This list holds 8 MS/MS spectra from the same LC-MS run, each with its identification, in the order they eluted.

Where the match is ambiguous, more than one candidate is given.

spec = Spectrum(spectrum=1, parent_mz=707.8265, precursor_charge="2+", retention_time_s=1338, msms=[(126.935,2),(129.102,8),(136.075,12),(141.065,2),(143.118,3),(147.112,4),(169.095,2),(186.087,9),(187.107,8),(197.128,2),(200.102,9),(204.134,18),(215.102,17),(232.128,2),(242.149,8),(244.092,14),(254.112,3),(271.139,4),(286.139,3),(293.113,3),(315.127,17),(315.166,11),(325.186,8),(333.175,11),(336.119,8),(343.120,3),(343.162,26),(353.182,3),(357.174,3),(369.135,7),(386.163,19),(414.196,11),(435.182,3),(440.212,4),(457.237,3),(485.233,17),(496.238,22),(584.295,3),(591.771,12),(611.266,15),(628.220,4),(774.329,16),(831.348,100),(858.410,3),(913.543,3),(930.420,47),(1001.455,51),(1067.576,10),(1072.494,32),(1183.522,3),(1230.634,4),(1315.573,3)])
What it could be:
* VDQAAVGYDYEGK - 0.99
Mods: none | Bonds covered: 12 of 12 | Protein match: Src substrate protein p85 (CTTN1, A0A2B4SRY8) | Taxon: Stylophora pistillata | Order taken from the database: none
Fragment annotation:
m/z 147.112: y1+
m/z 204.134: y2+
m/z 333.175: y3+
m/z 496.238: y4+
m/z 611.266: y5+
m/z 774.329: y6+
m/z 831.348: y7+
m/z 930.420: y8+
m/z 1001.455: y9+
m/z 1072.494: y10+
m/z 1315.573: y12+
m/z 215.102: b2+
m/z 343.162: b3+
m/z 414.196: b4+
m/z 485.233: b5+
m/z 584.295: b6+
m/z 129.102: y1-H2O+
m/z 1183.522: y11-NH3+
m/z 591.771: y11-H2O++
m/z 187.107: a2+
m/z 315.166: a3+
m/z 457.237: a5+
m/z 200.102: int QA
m/z 242.149: int AAV
m/z 244.092: int DQ
m/z 271.139: int QAA
m/z 293.113: int YE
m/z 315.127: int DQA
m/z 336.119: int GYD
m/z 386.163: int DQAA
m/z 136.075: imm Y

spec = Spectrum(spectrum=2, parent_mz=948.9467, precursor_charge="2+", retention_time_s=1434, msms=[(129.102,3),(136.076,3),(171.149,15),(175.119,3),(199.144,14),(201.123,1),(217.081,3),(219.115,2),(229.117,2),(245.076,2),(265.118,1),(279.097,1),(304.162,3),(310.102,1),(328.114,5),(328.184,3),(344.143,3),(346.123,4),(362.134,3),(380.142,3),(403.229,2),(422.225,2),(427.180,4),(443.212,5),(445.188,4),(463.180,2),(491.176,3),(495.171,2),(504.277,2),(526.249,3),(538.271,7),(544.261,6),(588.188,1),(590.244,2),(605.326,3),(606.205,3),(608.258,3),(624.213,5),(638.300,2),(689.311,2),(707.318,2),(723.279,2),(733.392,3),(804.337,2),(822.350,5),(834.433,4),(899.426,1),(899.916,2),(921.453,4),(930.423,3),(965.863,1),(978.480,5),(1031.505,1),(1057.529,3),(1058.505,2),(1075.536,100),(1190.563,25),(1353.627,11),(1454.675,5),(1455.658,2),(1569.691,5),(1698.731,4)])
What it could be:
* VVEDTYDPGSTQTTVER - 0.99
Mods: none | Bonds covered: 15 of 16 | Protein match: Protein unc-45 homolog B (CTNND2, A0A2B4SNU6) | Taxon: Stylophora pistillata | Order taken from the database: none
Fragment annotation:
m/z 175.119: y1+
m/z 304.162: y2+
m/z 403.229: y3+
m/z 504.277: y4+
m/z 605.326: y5+
m/z 733.392: y6+
m/z 834.433: y7+
m/z 921.453: y8+
m/z 978.480: y9+
m/z 1075.536: y10+
m/z 538.271: y10++
m/z 1190.563: y11+
m/z 1353.627: y12+
m/z 1454.675: y13+
m/z 1569.691: y14+
m/z 1698.731: y15+
m/z 199.144: b2+
m/z 328.184: b3+
m/z 443.212: b4+
m/z 544.261: b5+
m/z 707.318: b6+
m/z 822.350: b7+
m/z 1057.529: y10-H2O+
m/z 1058.505: y10-NH3+
m/z 526.249: b5-H2O+
m/z 689.311: b6-H2O+
m/z 804.337: b7-H2O+
m/z 171.149: a2+
m/z 201.123: int TV
m/z 217.081: int DT
m/z 229.117: int VE
m/z 245.076: int ED
m/z 265.118: int TY
m/z 279.097: int YD
m/z 328.114: int EDT-H2O
m/z 344.143: int VED
m/z 346.123: int EDT
m/z 362.134: int DTY-H2O
m/z 380.142: int DTY
m/z 495.171: int DTYD
m/z 136.076: imm Y

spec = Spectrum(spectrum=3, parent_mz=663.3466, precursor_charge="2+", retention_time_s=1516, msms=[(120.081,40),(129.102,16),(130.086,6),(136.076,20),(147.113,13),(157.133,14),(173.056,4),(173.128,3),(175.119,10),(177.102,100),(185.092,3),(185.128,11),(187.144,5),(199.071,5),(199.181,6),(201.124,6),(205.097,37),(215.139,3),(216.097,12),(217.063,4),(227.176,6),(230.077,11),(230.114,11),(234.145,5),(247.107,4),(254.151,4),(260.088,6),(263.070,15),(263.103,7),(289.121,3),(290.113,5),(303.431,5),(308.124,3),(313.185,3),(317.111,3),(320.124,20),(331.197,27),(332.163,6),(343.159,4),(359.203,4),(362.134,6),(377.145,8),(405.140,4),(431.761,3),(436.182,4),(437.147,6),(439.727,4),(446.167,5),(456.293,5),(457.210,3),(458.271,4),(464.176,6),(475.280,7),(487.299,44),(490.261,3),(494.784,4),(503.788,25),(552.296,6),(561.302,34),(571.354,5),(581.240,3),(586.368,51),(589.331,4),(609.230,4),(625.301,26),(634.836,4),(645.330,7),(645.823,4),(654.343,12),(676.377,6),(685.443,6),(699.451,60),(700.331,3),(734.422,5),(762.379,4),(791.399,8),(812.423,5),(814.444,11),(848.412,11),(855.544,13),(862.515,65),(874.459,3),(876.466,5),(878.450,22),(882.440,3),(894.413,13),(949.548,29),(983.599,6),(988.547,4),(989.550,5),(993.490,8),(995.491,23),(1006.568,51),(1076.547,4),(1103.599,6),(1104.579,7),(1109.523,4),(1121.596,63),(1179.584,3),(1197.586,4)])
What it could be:
* GFDGSYLVRPSK - 0.99
Mods: none | Bonds covered: 11 of 11 | Protein match: protein-tyrosine-phosphatase (PTPN11, A0A2B4SC62) | Taxon: Stylophora pistillata | Order taken from the database: none
Fragment annotation:
m/z 147.113: y1+
m/z 234.145: y2+
m/z 331.197: y3+
m/z 487.299: y4+
m/z 586.368: y5+
m/z 699.451: y6+
m/z 862.515: y7+
m/z 431.761: y7++
m/z 949.548: y8+
m/z 475.280: y8++
m/z 1006.568: y9+
m/z 503.788: y9++
m/z 1121.596: y10+
m/z 561.302: y10++
m/z 634.836: y11++
m/z 205.097: b2+
m/z 320.124: b3+
m/z 377.145: b4+
m/z 464.176: b5+
m/z 995.491: b9+
m/z 1179.584: b11+
m/z 129.102: y1-H2O+
m/z 130.086: y1-NH3+
m/z 313.185: y3-H2O+
m/z 989.550: y9-NH3+
m/z 494.784: y9-H2O++
m/z 1104.579: y10-NH3+
m/z 552.296: y10-H2O++
m/z 446.167: b5-H2O+
m/z 609.230: b6-H2O+
m/z 177.102: a2+
m/z 436.182: a5+
m/z 654.343: p-H2O++
m/z 173.056: int DG
m/z 185.092: int PS
m/z 260.088: int DGS
m/z 263.103: int FD
m/z 290.113: int GSY-H2O
m/z 308.124: int GSY
m/z 120.081: imm F
m/z 136.076: imm Y

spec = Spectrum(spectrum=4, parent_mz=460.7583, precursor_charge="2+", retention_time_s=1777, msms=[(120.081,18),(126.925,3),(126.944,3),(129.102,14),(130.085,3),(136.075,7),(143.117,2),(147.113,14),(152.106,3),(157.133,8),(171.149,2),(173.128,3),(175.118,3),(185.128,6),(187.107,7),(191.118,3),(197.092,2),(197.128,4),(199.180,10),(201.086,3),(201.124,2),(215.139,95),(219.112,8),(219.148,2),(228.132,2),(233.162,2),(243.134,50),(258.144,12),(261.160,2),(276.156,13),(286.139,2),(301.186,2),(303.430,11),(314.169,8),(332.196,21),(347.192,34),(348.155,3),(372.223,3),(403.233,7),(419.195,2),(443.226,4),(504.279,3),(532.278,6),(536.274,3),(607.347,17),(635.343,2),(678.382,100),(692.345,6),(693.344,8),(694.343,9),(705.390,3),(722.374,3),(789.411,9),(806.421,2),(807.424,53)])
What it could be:
* LEAFLAEK - 0.99
Mods: none | Bonds covered: 6 of 7 | Protein match: mitogen-activated protein kinase kinase (MAP2K1, A0A2B4RGK8) | Taxon: Stylophora pistillata | Order taken from the database: F4-L5
Fragment annotation:
m/z 147.113: y1+
m/z 276.156: y2+
m/z 347.192: y3+
m/z 607.347: y5+
m/z 678.382: y6+
m/z 807.424: y7+
m/z 243.134: b2+
m/z 314.169: b3+
m/z 129.102: y1-H2O+
m/z 130.085: y1-NH3+
m/z 258.144: y2-H2O+
m/z 789.411: y7-H2O+
m/z 443.226: b4-H2O+
m/z 215.139: a2+
m/z 157.133: int LA-CO
m/z 185.128: int LA
m/z 191.118: int AF-CO
m/z 201.086: int EA
m/z 219.112: int AF
m/z 233.162: int FL-CO
m/z 261.160: int FL
m/z 332.196: int AFL
m/z 348.155: int EAF
m/z 403.233: int AFLA
m/z 120.081: imm F

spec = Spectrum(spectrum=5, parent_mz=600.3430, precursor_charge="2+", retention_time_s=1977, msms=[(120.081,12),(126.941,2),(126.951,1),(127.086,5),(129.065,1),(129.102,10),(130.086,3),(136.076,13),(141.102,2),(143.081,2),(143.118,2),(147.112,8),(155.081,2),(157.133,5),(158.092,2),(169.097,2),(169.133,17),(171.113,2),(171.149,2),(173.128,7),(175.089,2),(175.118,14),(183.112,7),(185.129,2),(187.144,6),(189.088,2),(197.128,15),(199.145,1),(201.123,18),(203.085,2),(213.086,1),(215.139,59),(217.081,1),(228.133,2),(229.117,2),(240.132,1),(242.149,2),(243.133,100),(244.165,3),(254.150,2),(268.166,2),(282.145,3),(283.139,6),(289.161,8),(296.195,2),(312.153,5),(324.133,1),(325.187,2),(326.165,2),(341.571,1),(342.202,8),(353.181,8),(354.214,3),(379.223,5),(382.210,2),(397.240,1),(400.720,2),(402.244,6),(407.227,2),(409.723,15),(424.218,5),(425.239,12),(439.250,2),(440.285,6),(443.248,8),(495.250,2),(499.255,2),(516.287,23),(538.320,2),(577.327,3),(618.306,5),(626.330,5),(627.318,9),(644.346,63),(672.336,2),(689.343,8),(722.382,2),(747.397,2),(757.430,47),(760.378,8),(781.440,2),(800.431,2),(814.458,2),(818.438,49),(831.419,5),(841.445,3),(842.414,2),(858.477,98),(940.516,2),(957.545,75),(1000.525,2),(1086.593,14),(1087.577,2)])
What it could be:
* LEVTIQNLNR - 0.99
Mods: none | Bonds covered: 9 of 9 | Order taken from the database: none
Fragment annotation:
m/z 175.118: y1+
m/z 289.161: y2+
m/z 402.244: y3+
m/z 516.287: y4+
m/z 644.346: y5+
m/z 757.430: y6+
m/z 858.477: y7+
m/z 957.545: y8+
m/z 1086.593: y9+
m/z 243.133: b2+
m/z 342.202: b3+
m/z 443.248: b4+
m/z 158.092: y1-NH3+
m/z 627.318: y5-NH3+
m/z 841.445: y7-NH3+
m/z 940.516: y8-NH3+
m/z 425.239: b4-H2O+
m/z 538.320: b5-H2O+
m/z 215.139: a2+
m/z 173.128: int VT-CO
m/z 183.112: int VT-H2O
m/z 201.123: int VT
m/z 228.133: int NL
m/z 229.117: int EV
m/z 242.149: int IQ

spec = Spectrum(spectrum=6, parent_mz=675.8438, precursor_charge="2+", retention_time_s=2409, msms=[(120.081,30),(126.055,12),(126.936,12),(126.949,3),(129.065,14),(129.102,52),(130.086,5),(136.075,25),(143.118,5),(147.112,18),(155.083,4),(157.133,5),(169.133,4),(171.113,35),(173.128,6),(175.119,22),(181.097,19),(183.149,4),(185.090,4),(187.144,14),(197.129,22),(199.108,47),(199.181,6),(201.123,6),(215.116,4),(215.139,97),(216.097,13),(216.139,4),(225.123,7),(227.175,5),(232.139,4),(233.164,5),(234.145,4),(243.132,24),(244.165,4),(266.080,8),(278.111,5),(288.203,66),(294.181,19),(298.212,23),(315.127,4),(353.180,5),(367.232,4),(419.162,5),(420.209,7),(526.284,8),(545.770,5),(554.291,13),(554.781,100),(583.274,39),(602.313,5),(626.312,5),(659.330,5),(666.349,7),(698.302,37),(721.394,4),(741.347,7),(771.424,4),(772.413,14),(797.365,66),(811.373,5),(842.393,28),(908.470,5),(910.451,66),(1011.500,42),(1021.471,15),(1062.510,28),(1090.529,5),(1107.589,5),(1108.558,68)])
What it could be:
* EIPTIVDYGTDK - 0.99
Mods: none | Bonds covered: 8 of 11 | Protein match: Thioredoxin domain-containing protein 17 (Txndc17, A0A2B4RIB4) | Taxon: Stylophora pistillata | Order taken from the database: E1-I2, G9-D11
Fragment annotation:
m/z 147.112: y1+
m/z 420.209: y4+
m/z 583.274: y5+
m/z 698.302: y6+
m/z 797.365: y7+
m/z 910.451: y8+
m/z 1011.500: y9+
m/z 1108.558: y10+
m/z 554.781: y10++
m/z 243.132: b2+
m/z 129.102: y1-H2O+
m/z 130.086: y1-NH3+
m/z 1090.529: y10-H2O+
m/z 545.770: y10-H2O++
m/z 602.313: y11-H2O++
m/z 225.123: b2-H2O+
m/z 215.139: a2+
m/z 171.113: int PT-CO
m/z 181.097: int PT-H2O
m/z 199.108: int PT
m/z 526.284: int PTIVD
m/z 136.075: imm Y

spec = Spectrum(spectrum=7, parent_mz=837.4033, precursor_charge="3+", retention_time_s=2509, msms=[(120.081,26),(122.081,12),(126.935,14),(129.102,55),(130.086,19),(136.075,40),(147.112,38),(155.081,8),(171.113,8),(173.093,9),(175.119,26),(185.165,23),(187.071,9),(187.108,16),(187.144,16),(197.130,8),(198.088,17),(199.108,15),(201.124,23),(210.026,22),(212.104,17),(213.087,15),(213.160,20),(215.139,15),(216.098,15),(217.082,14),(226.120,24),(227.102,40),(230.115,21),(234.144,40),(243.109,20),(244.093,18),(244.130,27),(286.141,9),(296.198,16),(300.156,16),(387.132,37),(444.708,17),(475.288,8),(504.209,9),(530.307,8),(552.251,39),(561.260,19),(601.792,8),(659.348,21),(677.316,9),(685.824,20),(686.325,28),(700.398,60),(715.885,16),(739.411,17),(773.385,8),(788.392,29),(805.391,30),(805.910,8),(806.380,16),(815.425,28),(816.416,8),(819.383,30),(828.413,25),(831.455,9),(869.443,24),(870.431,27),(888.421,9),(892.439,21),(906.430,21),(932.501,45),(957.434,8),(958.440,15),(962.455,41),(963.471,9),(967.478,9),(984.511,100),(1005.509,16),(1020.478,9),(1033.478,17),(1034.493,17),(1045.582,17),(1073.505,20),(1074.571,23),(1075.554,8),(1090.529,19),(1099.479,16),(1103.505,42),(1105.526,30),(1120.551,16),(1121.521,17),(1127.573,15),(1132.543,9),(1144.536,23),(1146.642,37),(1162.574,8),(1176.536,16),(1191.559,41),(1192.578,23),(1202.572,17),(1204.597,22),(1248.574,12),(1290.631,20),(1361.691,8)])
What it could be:
* TPQYDSLTQSVVTQM[Oxidation]DPQLQSK - 0.90
Mods: oxidation on M15 | Bonds covered: 13 of 21 | Protein match: Microtubule-actin cross-linking factor 1, isoforms 1/2/3/5 (MACF1, A0A2B4SNH0) | Taxon: Stylophora pistillata | Order taken from the database: T1-P2, Q3-T8, P17-Q18, L19-Q20
Fragment annotation:
m/z 147.112: y1+
m/z 234.144: y2+
m/z 475.288: y4+
m/z 700.398: y6+
m/z 815.425: y7+
m/z 962.455: y8+
m/z 1090.529: y9+
m/z 1191.559: y10+
m/z 1290.631: y11+
m/z 199.108: b2+
m/z 906.430: b8+
m/z 1034.493: b9+
m/z 1121.521: b10+
m/z 129.102: y1-H2O+
m/z 130.086: y1-NH3+
m/z 173.093: y3-NH3++
m/z 1073.505: y9-NH3+
m/z 1127.573: y10-CH4SO+
m/z 888.421: b8-H2O+
m/z 1103.505: b10-H2O+
m/z 1202.572: b11-H2O+
m/z 171.113: a2+
m/z 504.209: int PQYD
m/z 136.075: imm Y

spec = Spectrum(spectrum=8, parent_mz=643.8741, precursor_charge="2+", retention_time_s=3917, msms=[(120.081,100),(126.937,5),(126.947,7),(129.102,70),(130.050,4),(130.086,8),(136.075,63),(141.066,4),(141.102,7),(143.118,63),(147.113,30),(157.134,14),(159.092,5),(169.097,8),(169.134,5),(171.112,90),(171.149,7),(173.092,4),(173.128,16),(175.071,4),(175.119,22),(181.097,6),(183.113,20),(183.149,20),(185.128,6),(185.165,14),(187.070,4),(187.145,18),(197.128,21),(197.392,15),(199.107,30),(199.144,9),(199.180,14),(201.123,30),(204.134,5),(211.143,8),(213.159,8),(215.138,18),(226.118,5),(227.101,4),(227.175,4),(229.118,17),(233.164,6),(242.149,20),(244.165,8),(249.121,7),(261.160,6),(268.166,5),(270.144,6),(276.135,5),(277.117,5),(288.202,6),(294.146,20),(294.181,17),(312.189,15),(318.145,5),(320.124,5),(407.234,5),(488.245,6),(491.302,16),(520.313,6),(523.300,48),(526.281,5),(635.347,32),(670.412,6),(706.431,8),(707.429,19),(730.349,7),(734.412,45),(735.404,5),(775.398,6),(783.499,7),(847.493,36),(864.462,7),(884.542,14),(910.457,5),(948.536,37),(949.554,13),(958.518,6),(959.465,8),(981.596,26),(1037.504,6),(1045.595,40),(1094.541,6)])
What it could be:
* GIAPTLVDLIM[Oxidation]K - 0.99
Mods: oxidation on M11 | Bonds covered: 10 of 11 | Protein match: RNA-binding protein Musashi-like 2 (Msi2, A0A2B4SZY0) | Taxon: Stylophora pistillata | Order taken from the database: G1-I2
Fragment annotation:
m/z 147.113: y1+
m/z 294.146: y2+
m/z 407.234: y3+
m/z 520.313: y4+
m/z 635.347: y5+
m/z 734.412: y6+
m/z 847.493: y7+
m/z 948.536: y8+
m/z 1045.595: y9+
m/z 523.300: y9++
m/z 171.112: b2+
m/z 242.149: b3+
m/z 129.102: y1-H2O+
m/z 130.086: y1-NH3+
m/z 276.135: y2-H2O+
m/z 277.117: y2-NH3+
m/z 670.412: y6-CH4SO+
m/z 783.499: y7-CH4SO+
m/z 884.542: y8-CH4SO+
m/z 981.596: y9-CH4SO+
m/z 491.302: y9-CH4SO++
m/z 143.118: a2+
m/z 270.144: int APT
m/z 294.181: int PTL-H2O
m/z 312.189: int PTL

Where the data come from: The sample was prepared from Stylophora pistillata. The study asks how two pocilloporid corals, Stylophora pistillata and Pocillopora damicornis, adjust their proteomes to ocean acidification. Colonies were kept for about two months in seawater at control (~480 ppm), moderate (~940 ppm) or high (~2800 ppm) pCO2, and whole-body tissue was analysed by label-free quantitative proteomics with three or more replicates per species and treatment. Tissue lysed in 5% SDS buffer with grinding and sonication, reduced (DTT), alkylated (IAA), ethanol-precipitated, digested with trypsin, C18 SPE desalted; label-free LC-MS/MS on Q Exactive HF (P. damicornis) and Orbitrap Fusion Lumos. Experimental condition: material: whole body tissue; treatment: seawater pCO2 ~940 ppm; time: 62 days; medium: seawater at 28 C; method: Q Exactive HF, label-free. The proteins were cleaved with trypsin. Spectra were acquired by HCD fragmentation.